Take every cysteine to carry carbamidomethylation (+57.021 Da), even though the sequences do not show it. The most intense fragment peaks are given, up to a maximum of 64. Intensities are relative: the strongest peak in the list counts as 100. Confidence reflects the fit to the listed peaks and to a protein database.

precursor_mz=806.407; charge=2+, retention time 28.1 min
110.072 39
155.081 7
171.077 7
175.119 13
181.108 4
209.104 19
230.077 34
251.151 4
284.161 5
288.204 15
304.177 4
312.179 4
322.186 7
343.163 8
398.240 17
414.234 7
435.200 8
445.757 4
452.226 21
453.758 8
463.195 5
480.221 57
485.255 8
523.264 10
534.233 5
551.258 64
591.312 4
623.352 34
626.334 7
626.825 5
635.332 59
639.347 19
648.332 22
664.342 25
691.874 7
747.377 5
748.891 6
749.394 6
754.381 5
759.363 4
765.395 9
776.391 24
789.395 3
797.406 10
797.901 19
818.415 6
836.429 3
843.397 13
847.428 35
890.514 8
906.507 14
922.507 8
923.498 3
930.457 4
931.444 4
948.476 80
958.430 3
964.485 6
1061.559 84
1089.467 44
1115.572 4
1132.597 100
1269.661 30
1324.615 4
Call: DNIHALTAQGSSELR
Conf.: very high, 99%
Next best: -
Chemical formula: C66H110N22O25
Share of listed intensity explained: 79%
Measured neutral mass: 1610.799 Da
Order taken from the database: S11-E13
Ion assignments:
Imm-H	110.072
y1	175.119
internal HA-CO	181.108
internal HA	209.104
b2	230.077
internal IH	251.151
y2	288.204
internal IHA	322.186
b3	343.163
internal LTAQ	414.234
a4	452.226
b4-NH3	463.195
b4	480.221
a5	523.264
b5-NH3	534.233
b5	551.258
y5	591.312
y12-NH3²⁺	626.825
y12²⁺	635.332
y6	648.332
b6	664.342
y13²⁺	691.874
b7-H2O	747.377
y14²⁺	748.891
y14²⁺+i	749.394
y7-NH3	759.363
b7	765.395
y7	776.391
precursor-H2O²⁺	797.406
precursor-NH3²⁺	797.901
b8-H2O	818.415
b8	836.429
y8	847.428
y9-H2O	930.457
y9-NH3	931.444
y9	948.476
b9	964.485
y10	1061.559
y11-NH3	1115.572
y11	1132.597
y12	1269.661
b13	1324.615

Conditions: Species of origin: Homo sapiens. The method of fragmentation was HCD.